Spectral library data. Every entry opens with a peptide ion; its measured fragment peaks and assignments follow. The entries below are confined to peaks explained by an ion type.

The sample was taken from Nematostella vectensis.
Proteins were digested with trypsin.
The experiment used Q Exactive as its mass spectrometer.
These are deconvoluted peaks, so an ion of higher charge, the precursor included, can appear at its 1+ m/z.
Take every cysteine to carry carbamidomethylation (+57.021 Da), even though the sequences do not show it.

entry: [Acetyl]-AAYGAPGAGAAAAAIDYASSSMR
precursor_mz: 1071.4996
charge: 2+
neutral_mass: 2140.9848
#Peak m/z	norm. int.	annotation
155.081	17	internal PG
175.119	23	y1
221.092	27	internal YG
226.118	22	internal GAP
283.140	33	internal GAPG
292.129	58	internal AYG
320.160	41	a3
348.155	161	b3
354.177	85	internal PGAGA
393.190	16	y3
405.177	440	b4
425.214	85	internal PGAGAA
476.213	145	b5
480.226	22	y4
701.325	18	b8
801.356	111	y7
916.379	117	y8
1029.460	100	y9
1100.502	154	y10
1171.541	150	y11
1242.578	144	y12
1313.610	119	y13
1384.647	42	y14
1441.670	205	y15
1512.705	17	y16
1569.733	24	y17
1648.770	58	y18-H2O
1666.782	999	y18
1737.825	31	y19
1794.836	15	y20
Probability: 99%

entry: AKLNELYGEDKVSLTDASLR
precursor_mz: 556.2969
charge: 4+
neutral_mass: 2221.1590
#Peak m/z	norm. int.	annotation
175.119	657	y1
200.139	240	b2
271.176	204	y2-NH3
288.203	190	y2
357.178	187	internal LNE
375.235	379	y3
446.272	999	y4
561.299	953	y5
662.347	498	y6
669.399	494	b6
724.376	147	b13++
775.424	175	y7
844.453	152	y8-H2O
862.460	785	y8
961.534	440	y9
1390.719	543	y13
1553.785	501	y14
Probability: 99%